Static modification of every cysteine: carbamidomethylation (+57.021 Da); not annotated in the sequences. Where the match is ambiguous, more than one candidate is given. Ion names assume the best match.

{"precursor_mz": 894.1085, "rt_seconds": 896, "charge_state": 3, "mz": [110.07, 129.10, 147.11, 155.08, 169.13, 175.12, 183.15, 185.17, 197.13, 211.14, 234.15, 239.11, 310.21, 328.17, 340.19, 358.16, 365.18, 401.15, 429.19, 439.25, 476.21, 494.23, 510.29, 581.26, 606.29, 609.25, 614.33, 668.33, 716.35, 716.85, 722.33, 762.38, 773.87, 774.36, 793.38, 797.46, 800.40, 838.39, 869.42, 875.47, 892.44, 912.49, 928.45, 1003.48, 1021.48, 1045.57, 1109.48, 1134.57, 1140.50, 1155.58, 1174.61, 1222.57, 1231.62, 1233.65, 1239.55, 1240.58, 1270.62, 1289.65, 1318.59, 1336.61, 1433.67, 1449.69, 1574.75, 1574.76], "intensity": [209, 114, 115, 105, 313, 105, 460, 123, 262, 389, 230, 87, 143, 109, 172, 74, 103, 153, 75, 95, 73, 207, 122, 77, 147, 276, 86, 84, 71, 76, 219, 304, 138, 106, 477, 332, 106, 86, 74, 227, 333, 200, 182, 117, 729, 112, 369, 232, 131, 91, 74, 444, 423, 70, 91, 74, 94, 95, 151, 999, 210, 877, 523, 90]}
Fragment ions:
110.07 → H immonium
129.10 → y1-H2O
147.11 → y1
169.13 → internal-PV-CO
183.15 → a2
197.13 → internal-PV
211.14 → b2
234.15 → y2
239.11 → internal-HT
310.21 → b3
328.17 → internal-PVM
340.19 → internal-PIE
358.16 → internal-IDE
365.18 → y3
429.19 → internal-AIDE
439.25 → internal-PIEV
476.21 → y4-H2O
494.23 → y4
510.29 → internal-PIEVA
609.25 → y5
668.33 → b11(2+)
716.35 → b12-H2O(2+)
716.85 → b12-NH3(2+)
722.33 → y6
773.87 → b13(2+)
793.38 → y7
869.42 → b7
892.44 → y8
1003.48 → y9-H2O
1021.48 → y9
1134.57 → y10
1222.57 → b10
1231.62 → y11
1449.69 → b12
Assignment: IPVMYQHHTDLNPIEVAIDEMSK - very high
Modifications: none
Formula: C118H186N30O37S2
Explained intensity: 59%
Observed mass: 2679.304 Da

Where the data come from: The peptides come from proteins digested with trypsin. The mass spectrometer was Orbitrap Fusion Lumos.